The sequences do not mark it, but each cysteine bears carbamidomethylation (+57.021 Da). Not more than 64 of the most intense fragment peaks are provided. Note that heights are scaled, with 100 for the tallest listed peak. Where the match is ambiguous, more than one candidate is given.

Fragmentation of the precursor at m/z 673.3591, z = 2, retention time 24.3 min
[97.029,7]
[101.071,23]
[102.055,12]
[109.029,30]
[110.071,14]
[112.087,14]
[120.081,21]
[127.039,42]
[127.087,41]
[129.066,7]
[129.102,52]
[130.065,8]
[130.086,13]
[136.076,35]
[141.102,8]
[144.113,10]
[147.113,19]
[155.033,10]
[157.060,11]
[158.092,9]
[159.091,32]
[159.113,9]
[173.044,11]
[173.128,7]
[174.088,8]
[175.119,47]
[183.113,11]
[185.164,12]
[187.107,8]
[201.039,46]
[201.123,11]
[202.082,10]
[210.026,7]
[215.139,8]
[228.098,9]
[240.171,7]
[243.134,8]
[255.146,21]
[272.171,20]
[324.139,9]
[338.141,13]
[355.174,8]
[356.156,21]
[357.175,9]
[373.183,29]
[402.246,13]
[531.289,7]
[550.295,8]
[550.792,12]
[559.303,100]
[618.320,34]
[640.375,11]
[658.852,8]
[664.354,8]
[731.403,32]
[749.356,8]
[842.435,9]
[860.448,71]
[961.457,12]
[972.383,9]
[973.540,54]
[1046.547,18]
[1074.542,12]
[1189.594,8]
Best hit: LDQVVESPAIPR plus a sodium ion in place of a proton (+21.982 Da), site not determined
Match confidence: 90%
Measured neutral mass: 1344.704 Da
Fragment matches: 175.119 = y(1), 272.171 = y(2), 640.375 = y(6), 559.303 = y(10)^2, 357.175 = b(3), 961.457 = b(9), 1074.542 = b(10), 158.092 = y(1)-17, 255.146 = y(2)-17, 550.295 = y(10)-18^2, 550.792 = y(10)-17^2, 201.123 = a(2), 1046.547 = a(10), 664.354 = parent-18^2, 101.071 = immonium Q, 112.087 = immonium R-17

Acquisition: Enzyme used for proteolysis: trypsin. Peptides were fragmented with HCD and the spectra were recorded on Q Exactive HF.